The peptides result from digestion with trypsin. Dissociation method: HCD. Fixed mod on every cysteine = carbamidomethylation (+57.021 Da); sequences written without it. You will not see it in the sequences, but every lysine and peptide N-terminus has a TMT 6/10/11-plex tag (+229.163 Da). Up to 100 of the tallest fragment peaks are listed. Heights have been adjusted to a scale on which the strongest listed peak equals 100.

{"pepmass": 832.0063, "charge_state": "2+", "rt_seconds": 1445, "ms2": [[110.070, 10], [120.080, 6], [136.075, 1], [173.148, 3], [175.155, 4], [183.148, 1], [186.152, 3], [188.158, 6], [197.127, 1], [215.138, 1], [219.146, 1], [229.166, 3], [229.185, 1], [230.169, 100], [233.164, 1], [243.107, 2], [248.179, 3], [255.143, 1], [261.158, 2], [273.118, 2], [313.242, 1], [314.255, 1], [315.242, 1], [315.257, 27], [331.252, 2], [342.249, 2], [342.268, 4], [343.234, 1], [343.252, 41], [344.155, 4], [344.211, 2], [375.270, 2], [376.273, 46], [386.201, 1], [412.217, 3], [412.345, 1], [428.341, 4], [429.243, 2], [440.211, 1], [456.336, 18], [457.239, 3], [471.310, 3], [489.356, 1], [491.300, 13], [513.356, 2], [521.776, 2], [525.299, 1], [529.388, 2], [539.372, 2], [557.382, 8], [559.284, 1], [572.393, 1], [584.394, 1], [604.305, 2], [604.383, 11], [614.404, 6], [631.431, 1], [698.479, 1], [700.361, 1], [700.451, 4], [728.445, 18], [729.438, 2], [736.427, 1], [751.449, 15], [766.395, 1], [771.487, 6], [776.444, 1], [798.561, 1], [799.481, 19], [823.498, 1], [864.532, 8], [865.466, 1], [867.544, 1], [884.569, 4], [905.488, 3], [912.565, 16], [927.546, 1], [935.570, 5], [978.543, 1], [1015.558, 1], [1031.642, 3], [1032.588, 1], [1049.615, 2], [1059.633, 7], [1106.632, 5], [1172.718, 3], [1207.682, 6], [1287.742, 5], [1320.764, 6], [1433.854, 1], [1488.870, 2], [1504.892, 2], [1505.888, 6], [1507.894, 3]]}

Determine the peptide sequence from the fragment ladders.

With m/z 832.0063 and charge 2+, the precursor has a neutral mass of 1661.998 Da.

The y series is read from the C-terminus and starts from water plus a proton (19.018):
y1 376.273: +357.255 = K(+229.16)
y2 491.300: +115.027 = D
y3 604.383: +113.083 = L/I
y4 751.449: +147.066 = F
y5 864.532: +113.083 = L/I
y6 935.570: +71.038 = A
y7 1049.615: +114.045 = N
y8 1106.632: +57.017 = G
y9 1207.682: +101.050 = T
y10 1320.764: +113.082 = L/I
MH+ minus the last y ion: 342.24 = L/I with the terminal +229.16

Series: b; read from: N-terminus; start: a proton (1.007):
b1 343.252: +342.245 = L/I with the terminal +229.16
b2 456.336: +113.084 = L/I
b3 557.382: +101.046 = T
b4 614.404: +57.022 = G
b5 728.445: +114.041 = N
b6 799.481: +71.036 = A
b7 912.565: +113.084 = L/I
b8 1059.633: +147.068 = F
b9 1172.718: +113.085 = L/I
b10 1287.742: +115.024 = D
Final b -> MH+ less water: 357.25 = K(+229.16)

Peptide: IITGNALFIDK | calculated mass: 1662.012 Da. The mass differences alone cannot distinguish L from I.

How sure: 0.99
Peak labels:
| m/z | ion |
|---|---|
| 120.080 | immonium F |
| 197.127 | IT-H2O internal |
| 215.138 | IT internal |
| 230.169 | intact tag |
| 233.164 | LF-CO internal |
| 243.107 | GNA internal |
| 261.158 | LF internal |
| 273.118 | TGN internal |
| 315.257 | a1+ |
| 343.252 | b1+ |
| 344.155 | TGNA internal |
| 376.273 | y1+ |
| 386.201 | ITGN internal |
| 428.341 | a2+ |
| 456.336 | b2+ |
| 491.300 | y2+ |
| 529.388 | a3+ |
| 539.372 | b3-H2O+ |
| 557.382 | b3+ |
| 604.383 | y3+ |
| 614.404 | b4+ |
| 700.451 | a5+ |
| 728.445 | b5+ |
| 751.449 | y4+ |
| 771.487 | a6+ |
| 799.481 | b6+ |
| 823.498 | parent-NH3++ |
| 864.532 | y5+ |
| 884.569 | a7+ |
| 912.565 | b7+ |
| 935.570 | y6+ |
| 1031.642 | a8+ |
| 1032.588 | y7-NH3+ |
| 1049.615 | y7+ |
| 1059.633 | b8+ |
| 1106.632 | y8+ |
| 1172.718 | b9+ |
| 1207.682 | y9+ |
| 1287.742 | b10+ |
| 1320.764 | y10+ |